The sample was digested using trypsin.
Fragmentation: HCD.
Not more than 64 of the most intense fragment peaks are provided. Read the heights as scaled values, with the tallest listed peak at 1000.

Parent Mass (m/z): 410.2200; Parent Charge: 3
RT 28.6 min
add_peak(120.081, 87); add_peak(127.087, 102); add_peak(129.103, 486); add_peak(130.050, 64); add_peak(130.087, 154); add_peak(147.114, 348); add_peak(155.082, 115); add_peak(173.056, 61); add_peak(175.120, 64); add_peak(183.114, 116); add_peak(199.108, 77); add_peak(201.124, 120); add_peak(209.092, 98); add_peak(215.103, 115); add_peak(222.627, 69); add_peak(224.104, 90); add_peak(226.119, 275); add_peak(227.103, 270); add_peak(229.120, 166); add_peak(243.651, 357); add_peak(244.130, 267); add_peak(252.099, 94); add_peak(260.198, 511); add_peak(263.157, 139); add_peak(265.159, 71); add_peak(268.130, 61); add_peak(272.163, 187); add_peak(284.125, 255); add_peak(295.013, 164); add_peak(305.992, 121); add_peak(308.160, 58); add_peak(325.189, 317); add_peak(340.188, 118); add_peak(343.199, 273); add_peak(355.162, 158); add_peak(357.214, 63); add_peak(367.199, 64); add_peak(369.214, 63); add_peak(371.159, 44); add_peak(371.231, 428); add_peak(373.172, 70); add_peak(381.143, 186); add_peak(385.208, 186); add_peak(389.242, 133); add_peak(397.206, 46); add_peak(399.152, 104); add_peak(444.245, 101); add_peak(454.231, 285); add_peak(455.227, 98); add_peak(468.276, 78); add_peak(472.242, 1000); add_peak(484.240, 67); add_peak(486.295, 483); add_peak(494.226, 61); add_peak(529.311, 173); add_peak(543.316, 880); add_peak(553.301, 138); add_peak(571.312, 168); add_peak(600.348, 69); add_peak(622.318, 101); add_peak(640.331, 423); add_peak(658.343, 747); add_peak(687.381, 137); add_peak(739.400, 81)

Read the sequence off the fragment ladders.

Given a precursor m/z of 410.2200 and a charge of 3+, the neutral mass equals 1227.638 Da.

y-ion series, C-terminus onward, starting at 19.018 (water plus a proton):
y1 147.114: +128.096 = K
y2 260.198: +113.084 = L/I
y3 389.242: +129.044 = E
y4 486.295: +97.053 = P
y5 543.316: +57.021 = G
y6 658.343: +115.027 = D
Spacing between the final y ion and MH+: 570.30 = a gap (residues unknown)

Series: b; read from: N-terminus; start: a proton (1.007):
b2 244.130: +243.123 = maybe D + K, or R + S; order not shown
b3 343.199: +99.069 = V
b4 472.242: +129.043 = E
b5 571.312: +99.070 = V

Putting the steps together: [243.123]VEVDGPELK. This is not a full sequence. Mass does not tell L from I, so L stands for either.

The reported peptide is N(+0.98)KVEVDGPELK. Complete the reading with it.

N(+0.98)K accounts for the 243.123 gap (calc. 243.122).
The peptide's calculated mass is 1227.635 Da.

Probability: 99%
Fragment ions: 147.114 [y1] | 260.198 [y2] | 389.242 [y3] | 486.295 [y4] | 243.651 [y4^2] | 543.316 [y5] | 272.163 [y5^2] | 658.343 [y6] | 244.130 [b2] | 343.199 [b3] | 472.242 [b4] | 571.312 [b5] | 129.103 [y1-H2O] | 130.087 [y1-NH3] | 371.231 [y3-H2O] | 263.157 [y5-H2O^2] | 640.331 [y6-H2O] | 739.400 [y7-H2O] | 226.119 [b2-H2O] | 227.103 [b2-NH3] | 325.189 [b3-H2O] | 454.231 [b4-H2O] | 553.301 [b5-H2O] | 444.245 [a4] | 127.087 [int GP-CO] | 155.082 [int GP] | 173.056 [int DG] | 201.124 [int VE-CO] | 215.103 [int VD] | 229.120 [int VE] | 284.125 [int GPE] | 340.188 [int PEL] | 357.214 [int KVE] | 399.152 [int DGPE]